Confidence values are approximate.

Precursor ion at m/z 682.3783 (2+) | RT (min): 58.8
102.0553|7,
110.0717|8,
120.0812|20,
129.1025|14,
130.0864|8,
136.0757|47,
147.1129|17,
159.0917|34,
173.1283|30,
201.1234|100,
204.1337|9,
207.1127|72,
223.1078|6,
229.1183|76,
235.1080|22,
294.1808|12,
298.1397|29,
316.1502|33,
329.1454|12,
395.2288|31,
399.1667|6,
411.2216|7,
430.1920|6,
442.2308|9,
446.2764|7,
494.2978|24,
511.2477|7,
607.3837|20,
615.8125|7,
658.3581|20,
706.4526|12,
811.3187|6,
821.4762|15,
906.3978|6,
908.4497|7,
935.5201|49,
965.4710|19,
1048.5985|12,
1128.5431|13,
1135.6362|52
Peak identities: 147.1129 is y1, 294.1808 is y2, 395.2288 is y3, 494.2978 is y4, 607.3837 is y5, 706.4526 is y6, 821.4762 is y7, 935.5201 is y8, 1048.5985 is y9, 1135.6362 is y10, 229.1183 is b2, 316.1502 is b3, 129.1025 is y1-18, 130.0864 is y1-17, 298.1397 is b3-18, 411.2216 is b4-18, 201.1234 is a2, 329.1454 is internal NDV, 430.1920 is internal SIND, 442.2308 is internal INDV, 102.0553 is imm. E, 120.0812 is imm. F
Putative IDs:
1) VESINDVIVTFK | 99%
PTMs: none | Formula: C62H102N14O20 | Error: +1.9 ppm | Bonds covered: 10 of 11 | Protein: GCS light chain (PSYICH_LOCUS11870, A0A9P0D6B0)

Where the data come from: organism=Psylliodes chrysocephalus. Recorded for this sample: material: whole body, adult females (pool of 4). Enzyme used for proteolysis: trypsin. Instrument and fragmentation method: Q Exactive, HCD.